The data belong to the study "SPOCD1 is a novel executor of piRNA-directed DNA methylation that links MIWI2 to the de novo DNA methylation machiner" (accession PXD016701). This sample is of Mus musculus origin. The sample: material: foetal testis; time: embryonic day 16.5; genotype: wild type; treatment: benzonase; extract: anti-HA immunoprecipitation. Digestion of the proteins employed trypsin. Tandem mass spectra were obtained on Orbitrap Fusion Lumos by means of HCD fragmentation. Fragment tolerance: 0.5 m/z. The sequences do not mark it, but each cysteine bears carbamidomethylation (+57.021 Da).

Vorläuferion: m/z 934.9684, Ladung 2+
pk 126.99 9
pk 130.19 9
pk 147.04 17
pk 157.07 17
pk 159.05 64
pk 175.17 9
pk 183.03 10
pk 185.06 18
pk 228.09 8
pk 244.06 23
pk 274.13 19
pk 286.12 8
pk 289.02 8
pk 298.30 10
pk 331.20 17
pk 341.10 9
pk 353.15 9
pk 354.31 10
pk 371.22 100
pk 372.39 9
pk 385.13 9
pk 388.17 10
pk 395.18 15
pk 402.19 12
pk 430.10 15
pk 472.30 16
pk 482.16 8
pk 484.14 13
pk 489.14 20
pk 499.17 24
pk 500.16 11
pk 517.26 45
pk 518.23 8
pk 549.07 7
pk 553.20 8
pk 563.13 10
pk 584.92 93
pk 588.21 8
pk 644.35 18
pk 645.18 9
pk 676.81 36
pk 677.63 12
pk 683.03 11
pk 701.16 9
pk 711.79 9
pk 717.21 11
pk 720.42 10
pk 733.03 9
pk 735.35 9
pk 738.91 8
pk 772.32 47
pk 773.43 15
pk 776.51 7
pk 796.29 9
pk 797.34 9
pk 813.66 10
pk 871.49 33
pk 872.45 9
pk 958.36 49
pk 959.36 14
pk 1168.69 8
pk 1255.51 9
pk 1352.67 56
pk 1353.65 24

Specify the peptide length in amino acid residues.
17 residues in total.

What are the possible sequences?
GGEWSPSPLSVQCIPVR
P(correct): 0.99

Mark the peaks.
y3: 371.22
y10^2: 584.92
imm. W: 159.05
y12: 1352.67
y8: 958.36
y6: 772.32
b5: 517.26
y12^2: 676.81
y7: 871.49
b5-H2O: 499.17
y12 13C: 1353.65
b3: 244.06
a5: 489.14
y2: 274.13
y5: 644.35
y1-H2O: 157.07
b4: 430.10
y6 13C: 773.43
y8 13C: 959.36
y4: 484.14
a4: 402.19
y14^2: 813.66
y13^2: 720.42
b7: 701.16
y11: 1255.51
y7 13C: 872.45
y3-H2O: 353.15
y5 13C: 645.18
y3 13C: 372.39
y1: 175.17
b5 13C: 518.23
y10: 1168.69